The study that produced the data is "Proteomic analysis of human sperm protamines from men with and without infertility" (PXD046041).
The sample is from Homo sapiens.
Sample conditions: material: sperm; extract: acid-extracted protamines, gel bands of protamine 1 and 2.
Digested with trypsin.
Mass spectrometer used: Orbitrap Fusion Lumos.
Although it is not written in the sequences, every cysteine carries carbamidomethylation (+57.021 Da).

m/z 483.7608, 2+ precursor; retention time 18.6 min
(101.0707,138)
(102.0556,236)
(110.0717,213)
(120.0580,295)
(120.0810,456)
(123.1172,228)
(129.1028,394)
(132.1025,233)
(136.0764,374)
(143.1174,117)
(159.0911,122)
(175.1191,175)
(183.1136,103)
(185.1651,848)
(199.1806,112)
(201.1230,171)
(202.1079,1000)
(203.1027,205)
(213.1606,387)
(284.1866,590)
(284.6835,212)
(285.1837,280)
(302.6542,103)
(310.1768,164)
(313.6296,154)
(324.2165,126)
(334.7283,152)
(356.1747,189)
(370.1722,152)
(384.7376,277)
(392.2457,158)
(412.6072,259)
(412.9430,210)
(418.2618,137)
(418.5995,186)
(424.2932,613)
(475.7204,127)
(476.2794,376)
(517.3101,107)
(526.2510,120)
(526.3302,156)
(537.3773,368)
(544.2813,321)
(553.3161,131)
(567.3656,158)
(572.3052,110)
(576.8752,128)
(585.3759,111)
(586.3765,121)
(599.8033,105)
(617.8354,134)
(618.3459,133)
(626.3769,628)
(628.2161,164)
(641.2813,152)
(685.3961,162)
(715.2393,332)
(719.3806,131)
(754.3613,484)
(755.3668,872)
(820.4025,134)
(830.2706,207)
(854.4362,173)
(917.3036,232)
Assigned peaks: 310.18: y2 +YK | 526.25: y4 +TD | 641.28: y5 +D | 754.36: y6 +L | 213.16: b2 +LV | 820.40: b7 | 129.10: y1-H2O | 185.17: a2 | 136.08: imm(Y)
Potential peptides:
1. LVLDTDYK: 0.80
Precursor neutral mass: 965.507 Da